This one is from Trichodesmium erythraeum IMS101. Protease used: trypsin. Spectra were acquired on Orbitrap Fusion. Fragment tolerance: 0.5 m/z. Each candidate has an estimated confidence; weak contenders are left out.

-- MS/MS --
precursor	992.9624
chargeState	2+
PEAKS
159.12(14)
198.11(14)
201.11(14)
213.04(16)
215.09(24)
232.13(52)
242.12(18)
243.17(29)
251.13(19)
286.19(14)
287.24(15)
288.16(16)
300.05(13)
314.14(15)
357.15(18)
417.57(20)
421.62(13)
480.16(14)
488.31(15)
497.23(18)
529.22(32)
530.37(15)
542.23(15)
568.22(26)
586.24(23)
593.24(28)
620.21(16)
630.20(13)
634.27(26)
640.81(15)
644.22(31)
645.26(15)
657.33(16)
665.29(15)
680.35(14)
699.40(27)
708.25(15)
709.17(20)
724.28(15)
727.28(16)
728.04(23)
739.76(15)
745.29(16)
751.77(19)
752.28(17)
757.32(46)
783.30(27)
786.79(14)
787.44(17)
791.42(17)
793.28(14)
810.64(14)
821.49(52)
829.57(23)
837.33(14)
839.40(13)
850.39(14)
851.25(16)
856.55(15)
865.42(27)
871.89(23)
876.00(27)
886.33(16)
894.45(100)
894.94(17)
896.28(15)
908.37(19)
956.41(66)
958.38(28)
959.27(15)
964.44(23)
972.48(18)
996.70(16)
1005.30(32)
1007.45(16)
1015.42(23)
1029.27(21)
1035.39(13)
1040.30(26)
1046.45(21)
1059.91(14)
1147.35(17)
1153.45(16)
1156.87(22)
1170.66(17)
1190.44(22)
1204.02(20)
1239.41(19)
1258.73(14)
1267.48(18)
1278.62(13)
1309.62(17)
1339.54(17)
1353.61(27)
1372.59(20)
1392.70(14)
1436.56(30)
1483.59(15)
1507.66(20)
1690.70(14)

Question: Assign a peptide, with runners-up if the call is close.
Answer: AVDQAGADWIHIDVM[Oxidation]DGR
Conf.: 0.99
Runners-up: none found

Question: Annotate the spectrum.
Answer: y2 +GR at 232.13, y5 +VM[Oxidation]D at 593.24, y6 +D at 708.25, y7 +I at 821.49, y8 +H at 958.38, y11 +DWI at 1372.59, y15 2+ at 850.39, b3 +AVD at 286.19, b6 +QAG at 542.23, b13 at 1392.70, y2-NH3 at 215.09, y13-NH3 at 1483.59, b9-H2O at 896.28, Imm-W at 159.12, y8 M+1 at 959.27